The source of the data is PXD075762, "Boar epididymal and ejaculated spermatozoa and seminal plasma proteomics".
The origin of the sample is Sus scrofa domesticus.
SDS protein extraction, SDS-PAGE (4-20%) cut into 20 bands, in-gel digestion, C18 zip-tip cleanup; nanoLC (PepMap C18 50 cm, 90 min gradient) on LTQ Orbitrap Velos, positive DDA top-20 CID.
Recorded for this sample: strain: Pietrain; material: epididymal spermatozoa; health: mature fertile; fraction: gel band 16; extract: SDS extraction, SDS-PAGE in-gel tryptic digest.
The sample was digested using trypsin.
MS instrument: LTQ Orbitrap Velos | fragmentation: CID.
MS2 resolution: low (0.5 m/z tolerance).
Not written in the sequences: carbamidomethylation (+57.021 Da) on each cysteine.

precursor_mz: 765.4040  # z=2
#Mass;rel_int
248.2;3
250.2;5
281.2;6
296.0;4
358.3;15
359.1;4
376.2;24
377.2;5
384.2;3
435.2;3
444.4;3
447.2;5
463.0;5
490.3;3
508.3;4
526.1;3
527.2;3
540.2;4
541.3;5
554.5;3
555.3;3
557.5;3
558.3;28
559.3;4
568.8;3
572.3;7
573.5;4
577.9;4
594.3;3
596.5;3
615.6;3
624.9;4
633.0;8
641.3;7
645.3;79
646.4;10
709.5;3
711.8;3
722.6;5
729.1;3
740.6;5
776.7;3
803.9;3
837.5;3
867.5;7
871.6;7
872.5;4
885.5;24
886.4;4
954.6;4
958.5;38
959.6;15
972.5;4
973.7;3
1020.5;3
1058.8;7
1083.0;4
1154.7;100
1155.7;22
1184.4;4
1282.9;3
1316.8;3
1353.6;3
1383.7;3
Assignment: CSQPVSILSPNSLK
Probability: 99%
Chemical formula: C65H112N18O22S
Monoisotopic mass: 1528.7919 Da
Precursor mass error: +1.0 ppm
Bond coverage: 7 of 13
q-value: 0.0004
Ions assigned:
1154.7,y11
645.3,y6
958.5,y9
558.3,y5
376.2,b3
885.5,b8
1155.7,y11 iso1
358.3,b3-H2O
959.6,y9 iso1
646.4,y6 iso1
633.0,y12-H2O(2+)
572.3,b5
867.5,b8-H2O
871.6,y8
641.3,b6-H2O
541.3,y5-NH3
377.2,b3 iso1
740.6,y7-H2O
872.5,y8 iso1
577.9,y11(2+)
886.4,b8 iso1
954.6,b9-H2O
972.5,b9
559.3,y5 iso1
1383.7,b13
248.2,b2
1282.9,y12